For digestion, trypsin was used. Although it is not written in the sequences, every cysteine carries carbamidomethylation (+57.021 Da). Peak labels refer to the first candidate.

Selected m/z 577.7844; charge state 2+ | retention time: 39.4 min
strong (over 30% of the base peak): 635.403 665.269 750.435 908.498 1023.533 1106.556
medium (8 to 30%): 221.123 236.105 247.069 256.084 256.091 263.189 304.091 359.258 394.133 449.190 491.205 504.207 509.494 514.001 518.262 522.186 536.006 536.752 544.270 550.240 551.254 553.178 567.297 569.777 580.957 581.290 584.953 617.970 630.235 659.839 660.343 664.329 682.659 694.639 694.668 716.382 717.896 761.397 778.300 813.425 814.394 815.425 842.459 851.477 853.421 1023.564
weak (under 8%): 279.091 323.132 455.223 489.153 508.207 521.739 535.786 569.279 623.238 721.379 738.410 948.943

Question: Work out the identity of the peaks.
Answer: 359.258 = y3, 635.403 = y5, 750.435 = y6, 851.477 = y7, 908.498 = y8, 1023.533 = y9, 247.069 = b2, 304.091 = b3, 778.300 = b7-H2O, 569.279 = prec-NH3 2+, 569.777 = prec-NH3 2+ 13C

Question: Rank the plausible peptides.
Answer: MDGTDYIIVK
How sure: 0.99